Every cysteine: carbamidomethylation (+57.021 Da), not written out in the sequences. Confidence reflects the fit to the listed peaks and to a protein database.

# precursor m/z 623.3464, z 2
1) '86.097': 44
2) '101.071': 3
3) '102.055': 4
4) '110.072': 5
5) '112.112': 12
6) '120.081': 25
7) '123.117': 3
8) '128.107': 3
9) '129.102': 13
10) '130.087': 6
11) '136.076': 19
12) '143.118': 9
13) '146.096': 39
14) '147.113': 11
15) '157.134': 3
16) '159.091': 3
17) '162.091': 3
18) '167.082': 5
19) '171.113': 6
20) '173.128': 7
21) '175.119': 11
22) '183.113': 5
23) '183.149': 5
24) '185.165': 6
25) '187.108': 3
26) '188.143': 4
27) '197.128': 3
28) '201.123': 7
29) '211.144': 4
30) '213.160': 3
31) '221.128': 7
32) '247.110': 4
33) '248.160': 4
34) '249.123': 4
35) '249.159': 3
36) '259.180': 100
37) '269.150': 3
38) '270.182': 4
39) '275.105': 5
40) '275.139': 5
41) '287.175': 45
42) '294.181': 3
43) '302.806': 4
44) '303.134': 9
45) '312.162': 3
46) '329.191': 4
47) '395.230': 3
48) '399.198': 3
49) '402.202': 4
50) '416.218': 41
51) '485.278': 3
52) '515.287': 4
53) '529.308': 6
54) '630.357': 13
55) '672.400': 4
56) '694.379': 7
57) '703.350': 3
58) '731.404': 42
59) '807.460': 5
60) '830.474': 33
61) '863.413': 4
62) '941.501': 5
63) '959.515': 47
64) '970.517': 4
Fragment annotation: {"y1 +R": 175.119, "y3 +GP": 329.191, "y5 +LS": 529.308, "y6 +T": 630.357, "y7 +T": 731.404, "y9 +EV": 959.515, "b2 +(+26)-LF": 287.175, "b3 +E": 416.218, "b4 +V": 515.287, "y4-NH3": 399.198, "y9-H2O": 941.501, "a1": 112.112, "a2": 259.180, "int. VT-CO": 173.128, "int. VT-H2O": 183.113, "int. VT": 201.123, "imm L/I": 86.097, "imm E": 102.055, "imm F": 120.081}
Candidate: (+26)-LFEVTTLSGPR [75%]

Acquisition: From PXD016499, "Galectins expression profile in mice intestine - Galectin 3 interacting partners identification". Biological source: Mus musculus. Sample conditions: strain: C57BL/6; material: jejunum enterocytes. Digestion protease: trypsin. Fragmentation | HCD.